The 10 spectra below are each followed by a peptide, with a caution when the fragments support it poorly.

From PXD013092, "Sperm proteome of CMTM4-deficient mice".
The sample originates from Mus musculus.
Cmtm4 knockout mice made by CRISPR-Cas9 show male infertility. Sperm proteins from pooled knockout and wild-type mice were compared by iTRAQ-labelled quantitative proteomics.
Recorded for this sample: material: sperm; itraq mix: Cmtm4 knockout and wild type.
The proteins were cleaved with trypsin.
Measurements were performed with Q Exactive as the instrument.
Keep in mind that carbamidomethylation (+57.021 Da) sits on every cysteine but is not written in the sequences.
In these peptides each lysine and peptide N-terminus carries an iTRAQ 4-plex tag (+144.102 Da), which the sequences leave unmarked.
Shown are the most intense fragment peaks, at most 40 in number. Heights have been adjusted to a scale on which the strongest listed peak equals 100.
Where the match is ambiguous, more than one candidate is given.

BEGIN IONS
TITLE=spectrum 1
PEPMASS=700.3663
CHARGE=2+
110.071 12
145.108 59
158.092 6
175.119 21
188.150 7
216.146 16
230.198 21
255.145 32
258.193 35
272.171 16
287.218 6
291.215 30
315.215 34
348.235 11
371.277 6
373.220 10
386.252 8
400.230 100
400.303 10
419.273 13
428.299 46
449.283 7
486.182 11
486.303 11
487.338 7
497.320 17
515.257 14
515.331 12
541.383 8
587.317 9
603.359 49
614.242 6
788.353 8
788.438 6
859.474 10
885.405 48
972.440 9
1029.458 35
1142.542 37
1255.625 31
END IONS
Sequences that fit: {"LLGSPGSEDGAPR": "99%"}
Labelled peaks: tag ion (145.108), y1-NH3 (158.092), y1 (175.119), a1 (230.198), y2-NH3 (255.145), b1 (258.193), y2 (272.171), b2 (371.277), y4 (400.230), a3 (400.303), b3 (428.299), internal PGSED (486.182), a4 (487.338), b4-H2O (497.320), y5 (515.257), b4 (515.331), y8 (788.353), y9 (885.405), y10 (972.440), y11 (1029.458), y12 (1142.542)

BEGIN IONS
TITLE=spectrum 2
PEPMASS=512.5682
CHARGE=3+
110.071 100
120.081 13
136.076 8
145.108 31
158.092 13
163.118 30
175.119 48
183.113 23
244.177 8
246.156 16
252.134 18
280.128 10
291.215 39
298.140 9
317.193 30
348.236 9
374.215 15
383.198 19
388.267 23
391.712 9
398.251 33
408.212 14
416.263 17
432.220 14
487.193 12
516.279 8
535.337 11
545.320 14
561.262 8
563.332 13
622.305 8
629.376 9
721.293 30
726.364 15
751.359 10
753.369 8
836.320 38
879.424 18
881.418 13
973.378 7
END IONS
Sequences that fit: {"VATFHDCEDAAR": "90%"}
Labelled peaks: H immonium (110.071), F immonium (120.081), tag ion (145.108), y1-NH3 (158.092), y1 (175.119), b1 (244.177), y2 (246.156), y3 (317.193), a3 (388.267), b3-H2O (398.251), b6++ (408.212), b3 (416.263), y4 (432.220), y8++ (487.193), a4 (535.337), b4-H2O (545.320), y5 (561.262), b4 (563.332), y6 (721.293), y7 (836.320), y8 (973.378)

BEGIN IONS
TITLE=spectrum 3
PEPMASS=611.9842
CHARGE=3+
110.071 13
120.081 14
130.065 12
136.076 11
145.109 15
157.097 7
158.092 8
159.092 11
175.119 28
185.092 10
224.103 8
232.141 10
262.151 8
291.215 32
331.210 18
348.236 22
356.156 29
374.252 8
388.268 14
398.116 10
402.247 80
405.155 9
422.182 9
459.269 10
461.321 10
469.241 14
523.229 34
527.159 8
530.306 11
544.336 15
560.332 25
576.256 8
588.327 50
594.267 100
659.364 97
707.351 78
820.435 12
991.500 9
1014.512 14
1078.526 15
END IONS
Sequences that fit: {"SVAWAPSGNLLATCSR": "99%"}
Labelled peaks: tag ion (145.109), internal PS-CO (157.097), y1-NH3 (158.092), W immonium (159.092), y1 (175.119), internal PS (185.092), b1 (232.141), y2 (262.151), b2 (331.210), internal PSGN (356.156), a3 (374.252), b3 (402.247), y3-NH3 (405.155), y3 (422.182), internal PSGNL (469.241), y4 (523.229), a4 (560.332), y5-H2O (576.256), b4 (588.327), y5 (594.267), b5 (659.364), y6 (707.351), y7 (820.435), y9 (991.500), b9 (1014.512), y10 (1078.526)

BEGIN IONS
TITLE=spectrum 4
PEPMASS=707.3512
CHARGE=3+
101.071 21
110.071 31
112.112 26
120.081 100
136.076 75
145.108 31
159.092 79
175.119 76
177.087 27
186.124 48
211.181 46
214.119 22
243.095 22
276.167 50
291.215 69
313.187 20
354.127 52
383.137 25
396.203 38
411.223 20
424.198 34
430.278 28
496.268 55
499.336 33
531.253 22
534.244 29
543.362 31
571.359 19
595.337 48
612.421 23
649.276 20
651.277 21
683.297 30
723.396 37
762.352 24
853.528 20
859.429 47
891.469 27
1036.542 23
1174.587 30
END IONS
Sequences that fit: {"EQEVSAAWQALLDACAGR isolated at M+1": "75%"}
Labelled peaks: Q immonium (101.071), tag ion (145.108), W immonium (159.092), y1 (175.119), internal QAL (313.187), b3 (531.253), y5 (534.244), y6 (649.276), y7 (762.352), b7 (859.429)

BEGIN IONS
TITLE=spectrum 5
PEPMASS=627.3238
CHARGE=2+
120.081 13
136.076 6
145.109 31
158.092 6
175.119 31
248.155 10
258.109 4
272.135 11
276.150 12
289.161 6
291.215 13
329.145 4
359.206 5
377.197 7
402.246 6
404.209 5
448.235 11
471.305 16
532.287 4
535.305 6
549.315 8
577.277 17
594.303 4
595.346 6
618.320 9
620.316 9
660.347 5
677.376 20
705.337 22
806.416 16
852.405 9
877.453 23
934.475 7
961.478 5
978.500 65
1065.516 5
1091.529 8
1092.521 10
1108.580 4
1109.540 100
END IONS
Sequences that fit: {"MTAEQFLNR": "99%"}
Labelled peaks: F immonium (120.081), tag ion (145.109), y1-NH3 (158.092), y1 (175.119), a1 (248.155), internal EQ (258.109), y2-NH3 (272.135), b1 (276.150), y2 (289.161), internal AEQ (329.145), b2 (377.197), y3 (402.246), b3 (448.235), y4-NH3 (532.287), y4 (549.315), b4 (577.277), parent-H2O++ (618.320), y5-NH3 (660.347), y5 (677.376), b5 (705.337), y6 (806.416), b6 (852.405), y7 (877.453), y8-NH3 (961.478), y8 (978.500)

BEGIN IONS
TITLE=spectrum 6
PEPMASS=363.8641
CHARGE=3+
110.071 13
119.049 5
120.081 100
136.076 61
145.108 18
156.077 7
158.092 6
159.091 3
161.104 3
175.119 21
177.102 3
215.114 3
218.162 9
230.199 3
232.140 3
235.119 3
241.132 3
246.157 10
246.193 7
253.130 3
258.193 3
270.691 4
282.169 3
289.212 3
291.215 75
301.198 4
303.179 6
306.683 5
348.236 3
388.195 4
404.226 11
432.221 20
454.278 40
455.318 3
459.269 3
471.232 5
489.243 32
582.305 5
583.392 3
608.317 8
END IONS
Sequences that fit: {"TGEGFYK": "99%"}
Labelled peaks: F immonium (120.081), Y immonium (136.076), tag ion (145.108), a1 (218.162), b1 (246.157), y1 (291.215), b2 (303.179), a3 (404.226), b3 (432.221), y2 (454.278), b4-H2O (471.232), b4 (489.243)

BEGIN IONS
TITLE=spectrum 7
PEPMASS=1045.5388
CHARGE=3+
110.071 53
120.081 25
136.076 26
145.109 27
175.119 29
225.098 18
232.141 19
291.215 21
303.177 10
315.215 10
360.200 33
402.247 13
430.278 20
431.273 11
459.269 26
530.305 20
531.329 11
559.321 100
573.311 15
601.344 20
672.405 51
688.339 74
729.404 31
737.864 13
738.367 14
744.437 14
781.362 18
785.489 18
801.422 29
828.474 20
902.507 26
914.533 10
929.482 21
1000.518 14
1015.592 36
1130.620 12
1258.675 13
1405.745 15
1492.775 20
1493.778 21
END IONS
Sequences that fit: {"SQVNDLQATFSGIHSFQDLSAGVLAQTR": "98%"}
Labelled peaks: H immonium (110.071), F immonium (120.081), tag ion (145.109), y1 (175.119), internal HS (225.098), b1 (232.141), b2 (360.200), a3 (431.273), b3 (459.269), b4 (573.311), b5 (688.339), y7 (744.437), b6 (801.422), y9 (902.507), b7 (929.482), b8 (1000.518), y10 (1015.592), y11 (1130.620), y12 (1258.675), y13 (1405.745), y14 (1492.775), y14 M+1 (1493.778)

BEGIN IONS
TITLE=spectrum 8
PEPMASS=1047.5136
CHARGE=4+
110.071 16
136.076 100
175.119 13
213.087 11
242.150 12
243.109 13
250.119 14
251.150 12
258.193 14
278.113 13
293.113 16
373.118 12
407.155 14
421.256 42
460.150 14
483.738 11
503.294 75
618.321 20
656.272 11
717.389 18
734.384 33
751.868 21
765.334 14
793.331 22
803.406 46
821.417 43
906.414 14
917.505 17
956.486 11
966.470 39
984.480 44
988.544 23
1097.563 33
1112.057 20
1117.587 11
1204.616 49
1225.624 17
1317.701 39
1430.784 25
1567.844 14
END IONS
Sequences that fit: {"LYPSESYLQNYEVAYPDCSPVHLISEASLVDLNTR": "99%"}
Labelled peaks: H immonium (110.071), Y immonium (136.076), y1 (175.119), internal PD (213.087), internal LQ (242.150), internal QN (243.109), internal NY-CO (250.119), internal HL (251.150), b1 (258.193), internal NY (278.113), internal YE (293.113), internal PDC (373.118), internal NYE (407.155), b2 (421.256), internal PDCS (460.150), y4 (503.294), y5 (618.321), internal PDCSPV (656.272), y6 (717.389), b5 (734.384), b6-H2O (803.406), b6 (821.417), y8 (917.505), a7 (956.486), b7-H2O (966.470), b7 (984.480), y9 (988.544), b8 (1097.563), y20++ (1112.057), y10 (1117.587), y11 (1204.616), b9 (1225.624), y12 (1317.701), y13 (1430.784), y14 (1567.844)

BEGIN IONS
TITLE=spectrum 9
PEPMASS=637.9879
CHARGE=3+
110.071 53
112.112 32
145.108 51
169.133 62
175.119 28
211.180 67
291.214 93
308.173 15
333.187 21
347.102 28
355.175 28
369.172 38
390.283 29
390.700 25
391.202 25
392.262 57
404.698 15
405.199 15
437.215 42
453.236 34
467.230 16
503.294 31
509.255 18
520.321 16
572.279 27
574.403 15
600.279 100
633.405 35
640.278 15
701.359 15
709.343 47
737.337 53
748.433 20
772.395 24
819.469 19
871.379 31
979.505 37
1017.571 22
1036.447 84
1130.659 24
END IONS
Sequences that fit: {"YEYHPVCADLQTK": "99%"}
Labelled peaks: H immonium (110.071), tag ion (145.108), y1 (291.214), b1 (308.173), internal CAD (347.102), b4++ (369.172), y2 (392.262), b2 (437.215), b6++ (467.230), y3-NH3 (503.294), y3 (520.321), a3 (572.279), b3 (600.279), y4 (633.405), b9++ (640.278), a4 (709.343), b4 (737.337), y5 (748.433), y6 (819.469), y7 (979.505)

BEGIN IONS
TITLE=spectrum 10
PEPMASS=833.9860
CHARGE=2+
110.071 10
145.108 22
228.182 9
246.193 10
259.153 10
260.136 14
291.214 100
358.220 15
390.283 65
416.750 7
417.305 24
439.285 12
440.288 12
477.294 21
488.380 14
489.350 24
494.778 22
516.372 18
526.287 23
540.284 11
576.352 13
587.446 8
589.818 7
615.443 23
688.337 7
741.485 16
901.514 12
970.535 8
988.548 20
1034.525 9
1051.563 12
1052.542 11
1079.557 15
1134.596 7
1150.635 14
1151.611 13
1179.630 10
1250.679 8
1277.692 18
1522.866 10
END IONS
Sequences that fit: {"KVVGCSCVVVK": "99%"}
Labelled peaks: tag ion (145.108), y1 (291.214), y2 (390.283), b5++ (416.750), b1 (417.305), a2 (488.380), y3 (489.350), b2 (516.372), b7++ (540.284), a3 (587.446), b8++ (589.818), b3 (615.443), b6-H2O (901.514), y8-H2O (1034.525), a7 (1051.563), y8 (1052.542), b7 (1079.557), y9 (1151.611), y10 (1250.679), b9 (1277.692)